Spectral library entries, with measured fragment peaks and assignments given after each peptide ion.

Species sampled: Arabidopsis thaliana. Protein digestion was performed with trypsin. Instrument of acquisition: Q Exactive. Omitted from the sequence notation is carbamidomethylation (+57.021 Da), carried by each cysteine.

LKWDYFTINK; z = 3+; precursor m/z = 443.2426
120.08 | 999 "immonium F"; 128.11 | 21; 129.10 | 664 "y1-H2O+"; 130.07 | 117; 130.09 | 90 "y1-NH3+"; 133.06 | 22; 136.08 | 431 "immonium Y"; 147.11 | 154 "y1+"; 159.09 | 129 "immonium W"; 173.13 | 260;
175.12 | 42; 185.16 | 25; 187.15 | 245 "internal TI-CO"; 195.09 | 24; 201.12 | 67; 207.12 | 28; 209.09 | 80; 215.14 | 86 "internal TI"; 226.12 | 127; 242.19 | 85 "b2+";
243.15 | 27 "y2-H2O+"; 244.13 | 105 "y2-NH3+"; 247.15 | 29; 249.13 | 31 "internal FT"; 261.16 | 546 "y2+"; 263.14 | 83 "b4-H2O++"; 266.16 | 25; 285.09 | 42; 302.11 | 115 "internal WD"; 327.21 | 23;
331.17 | 28; 339.69 | 28; 343.20 | 43; 357.21 | 27 "y3-NH3+"; 374.24 | 129 "y3+"; 412.20 | 23; 458.21 | 31; 465.18 | 80 "internal WDY"; 466.25 | 34; 475.29 | 392 "y4+";
484.79 | 37; 543.29 | 82 "b4+"; 593.27 | 34 "internal KWDY"; 604.34 | 33 "y5-H2O+"; 618.34 | 27; 621.27 | 82; 622.37 | 53; 645.34 | 35; 706.35 | 30 "b5+"; 742.35 | 31;
759.38 | 26; 767.41 | 26 "y6-H2O+"; 872.47 | 69
How sure: 99%